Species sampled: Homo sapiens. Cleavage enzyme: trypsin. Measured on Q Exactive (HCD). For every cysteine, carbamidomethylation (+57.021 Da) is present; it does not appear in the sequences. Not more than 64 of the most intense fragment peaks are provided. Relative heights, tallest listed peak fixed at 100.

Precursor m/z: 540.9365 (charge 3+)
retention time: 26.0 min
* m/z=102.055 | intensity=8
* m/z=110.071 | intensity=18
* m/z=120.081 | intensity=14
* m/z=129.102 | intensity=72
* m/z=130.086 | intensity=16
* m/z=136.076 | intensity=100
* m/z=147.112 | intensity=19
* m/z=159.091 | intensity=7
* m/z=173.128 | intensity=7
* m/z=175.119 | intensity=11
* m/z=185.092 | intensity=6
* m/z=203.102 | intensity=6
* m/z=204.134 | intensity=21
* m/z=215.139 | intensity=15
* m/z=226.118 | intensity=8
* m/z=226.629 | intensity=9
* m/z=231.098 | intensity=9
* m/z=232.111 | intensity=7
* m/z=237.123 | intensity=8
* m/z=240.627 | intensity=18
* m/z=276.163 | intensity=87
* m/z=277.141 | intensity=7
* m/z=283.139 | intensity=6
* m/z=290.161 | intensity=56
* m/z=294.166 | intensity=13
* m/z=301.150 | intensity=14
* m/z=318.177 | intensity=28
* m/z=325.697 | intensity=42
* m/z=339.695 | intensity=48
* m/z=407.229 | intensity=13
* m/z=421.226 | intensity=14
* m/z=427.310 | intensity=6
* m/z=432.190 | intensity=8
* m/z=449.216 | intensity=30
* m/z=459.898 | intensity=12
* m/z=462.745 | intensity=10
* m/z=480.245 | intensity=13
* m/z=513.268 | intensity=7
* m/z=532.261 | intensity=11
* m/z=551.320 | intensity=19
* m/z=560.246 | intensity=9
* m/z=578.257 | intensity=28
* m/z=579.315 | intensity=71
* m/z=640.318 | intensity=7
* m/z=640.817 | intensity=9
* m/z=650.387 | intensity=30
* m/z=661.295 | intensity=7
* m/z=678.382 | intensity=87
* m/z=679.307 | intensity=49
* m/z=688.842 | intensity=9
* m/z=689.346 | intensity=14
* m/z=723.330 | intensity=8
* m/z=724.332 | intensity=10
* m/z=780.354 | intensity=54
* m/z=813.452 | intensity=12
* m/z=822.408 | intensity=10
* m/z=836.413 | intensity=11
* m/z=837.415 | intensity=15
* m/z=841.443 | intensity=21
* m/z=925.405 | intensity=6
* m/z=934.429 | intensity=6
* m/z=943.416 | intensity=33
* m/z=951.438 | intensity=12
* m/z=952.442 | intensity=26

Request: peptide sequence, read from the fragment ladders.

The 3+ precursor ion, m/z 540.9365, has neutral mass 1619.788 Da.

y series read C-terminus first; origin at water plus a proton (19.018):
y1 147.112: +128.094 = K
y2 204.134: +57.022 = G
y3 318.177: +114.043 = N
y4 449.216: +131.039 = M
y5 578.257: +129.041 = E
y6 679.307: +101.050 = T
y7 780.354: +101.047 = T
y8 943.416: +163.062 = Y
MH+ exceeds the last y ion by 677.38, corresponding to residues not identified by this step

Take a proton (1.007) as the start and read the b series from the N-terminus:
b2 294.166: +293.159 = a gap (could be H + R, in either order)
b3 480.245: +186.079 = W
b4 579.315: +99.070 = V
b5 678.382: +99.067 = V
b6 841.443: +163.061 = Y

These singly charged ions give only part of the sequence: (293.159 Da)WVVYTTEMNGK.

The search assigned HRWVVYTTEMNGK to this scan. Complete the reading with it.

HR accounts for the 293.159 gap (calc. 293.160).
Its calculated mass is 1619.788 Da, and the precursor gives 1619.788.

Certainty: 0.99
Interpreted peaks:
- 136.076: imm. Y
- 678.382: b5
- 129.102: y1-H2O
- 579.315: b4
- 290.161: b4++
- 780.354: y7
- 679.307: y6
- 339.695: b5++
- 943.416: y8
- 650.387: a5
- 449.216: y4
- 318.177: y3
- 578.257: y5
- 841.443: b6
- 204.134: y2
- 551.320: a4
- 147.112: y1
- 110.071: imm. H
- 240.627: b3++
- 130.086: y1-NH3
- 301.150: y3-NH3
- 421.226: b6++
- 294.166: b2
- 480.245: b3
- 813.452: a6
- 462.745: b7-H2O++
- 560.246: y5-H2O
- 231.098: TE internal
- 102.055: imm. E
- 432.190: y4-NH3
- 159.091: imm. W
- 661.295: y6-H2O
- 232.111: b3-NH3++
- 277.141: b2-NH3
- 513.268: b8-H2O++
- 185.092: TT-H2O internal
- 925.405: y8-H2O
- 203.102: TT internal